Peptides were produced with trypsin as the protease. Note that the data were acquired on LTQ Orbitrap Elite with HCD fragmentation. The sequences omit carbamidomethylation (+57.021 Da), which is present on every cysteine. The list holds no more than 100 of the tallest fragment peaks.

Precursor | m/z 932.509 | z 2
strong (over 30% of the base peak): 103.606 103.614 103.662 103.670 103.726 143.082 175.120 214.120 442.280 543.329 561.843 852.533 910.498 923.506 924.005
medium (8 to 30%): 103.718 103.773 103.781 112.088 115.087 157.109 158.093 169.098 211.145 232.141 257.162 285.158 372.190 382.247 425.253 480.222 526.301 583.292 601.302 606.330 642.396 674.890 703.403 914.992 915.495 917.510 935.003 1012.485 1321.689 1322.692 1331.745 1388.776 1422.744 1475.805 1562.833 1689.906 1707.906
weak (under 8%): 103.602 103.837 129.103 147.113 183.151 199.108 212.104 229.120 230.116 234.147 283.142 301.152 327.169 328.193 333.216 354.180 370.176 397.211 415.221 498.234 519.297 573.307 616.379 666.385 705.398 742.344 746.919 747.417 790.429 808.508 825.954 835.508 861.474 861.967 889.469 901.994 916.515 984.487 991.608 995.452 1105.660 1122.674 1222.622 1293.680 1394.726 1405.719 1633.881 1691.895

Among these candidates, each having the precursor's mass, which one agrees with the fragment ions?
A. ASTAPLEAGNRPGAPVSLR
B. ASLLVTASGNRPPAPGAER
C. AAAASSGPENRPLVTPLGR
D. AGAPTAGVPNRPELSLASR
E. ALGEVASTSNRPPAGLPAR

(C)
A count of matched b and y ions gives 6 for A, 2 for B, 24 for C, 2 for D and 4 for E.

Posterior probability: 0.99
Assignments: R-NH3 immonium at 112.088; a2 at 115.087; b2 at 143.082; y1-H2O at 157.109; y1-NH3 at 158.093; y1 at 175.120; internal PL-CO at 183.151; internal TP at 199.108; internal PL at 211.145; internal AAS-H2O at 212.104; b3 at 214.120; internal AAS at 230.116; y2 at 232.141; a4 at 257.162; b4 at 285.158; internal AAAS at 301.152; b5-H2O at 354.180; b5 at 372.190; y4-NH3 at 425.253; y4 at 442.280; b7-H2O at 498.234; y5-NH3 at 526.301; y5 at 543.329; y10++ at 561.843; y6 at 642.396; y12-NH3++ at 666.385; y12++ at 674.890; y13++ at 703.403; b9 at 742.344; y14++ at 746.919; y14++ isotope at 747.417; y15++ at 790.429; y16++ at 825.954; y8-NH3 at 835.508; y8 at 852.533; y17++ at 861.474; prec-H2O++ at 923.506; prec-NH3++ at 924.005; a11 at 984.487; y9-NH3 at 991.608; b11-NH3 at 995.452; b11 at 1012.485; y10-NH3 at 1105.660; y10 at 1122.674; b13 at 1222.622; b14 at 1321.689; b14 isotope at 1322.692; y12-NH3 at 1331.745; y13-NH3 at 1388.776; b15-NH3 at 1405.719; b15 at 1422.744; y14-NH3 at 1475.805; y15-NH3 at 1562.833; y16-NH3 at 1633.881; b18 at 1689.906